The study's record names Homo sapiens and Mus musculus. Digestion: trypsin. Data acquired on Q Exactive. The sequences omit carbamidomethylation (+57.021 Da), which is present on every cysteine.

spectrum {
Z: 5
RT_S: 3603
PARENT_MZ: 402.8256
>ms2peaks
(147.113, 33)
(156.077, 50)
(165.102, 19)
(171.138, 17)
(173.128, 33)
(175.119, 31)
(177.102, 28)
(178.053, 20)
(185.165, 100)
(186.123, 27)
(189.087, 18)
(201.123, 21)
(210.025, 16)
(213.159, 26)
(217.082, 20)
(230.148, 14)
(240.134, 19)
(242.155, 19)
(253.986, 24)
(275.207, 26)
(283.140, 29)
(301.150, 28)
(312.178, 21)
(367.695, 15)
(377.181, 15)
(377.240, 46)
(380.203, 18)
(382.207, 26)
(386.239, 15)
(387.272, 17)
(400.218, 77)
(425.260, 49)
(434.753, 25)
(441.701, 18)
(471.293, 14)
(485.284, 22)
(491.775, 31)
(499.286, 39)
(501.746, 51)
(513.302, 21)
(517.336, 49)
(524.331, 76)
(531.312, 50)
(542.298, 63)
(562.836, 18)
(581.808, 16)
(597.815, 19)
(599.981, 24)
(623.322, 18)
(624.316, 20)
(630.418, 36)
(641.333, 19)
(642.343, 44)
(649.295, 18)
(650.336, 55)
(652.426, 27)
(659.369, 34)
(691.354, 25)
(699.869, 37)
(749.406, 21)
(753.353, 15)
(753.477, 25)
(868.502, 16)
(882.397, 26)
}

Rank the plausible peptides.
IVDGKVVSETNDTKVLRH
Estimated probability: 0.99
Competing matches: nothing close

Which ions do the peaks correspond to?
156.077 y1 | 185.165 a2 | 186.123 internal GK | 189.087 internal SE-CO | 213.159 b2 | 217.082 internal SE | 230.148 internal TK | 301.150 internal DGK | 312.178 y2 | 377.240 y6++ | 400.218 internal VDGK | 425.260 y3 | 434.753 y7++ | 491.775 y8++ | 513.302 b5 | 524.331 y4 | 542.298 y9++ | 597.815 y10-H2O++ | 599.981 y16+++ | 641.333 y11-H2O++ | 650.336 y11++ | 652.426 y5 | 691.354 y12-NH3++ | 699.869 y12++ | 749.406 y13++ | 753.477 y6 | 868.502 y7

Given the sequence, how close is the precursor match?
The m/z calculates to 402.8254, so the error is +0.5 ppm.

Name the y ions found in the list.
y1, y2, y3, y4, y5, y6, y7, y8, y9, y11, y12, y13 and y16.

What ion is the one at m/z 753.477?
m/z 753.477 is y6: the last 6 residues (TKVLRH), charge 1+.

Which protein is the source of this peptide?
Keratin, type I cytoskeletal 18 (KRT18, P05783, Homo sapiens), residues 413 to 430.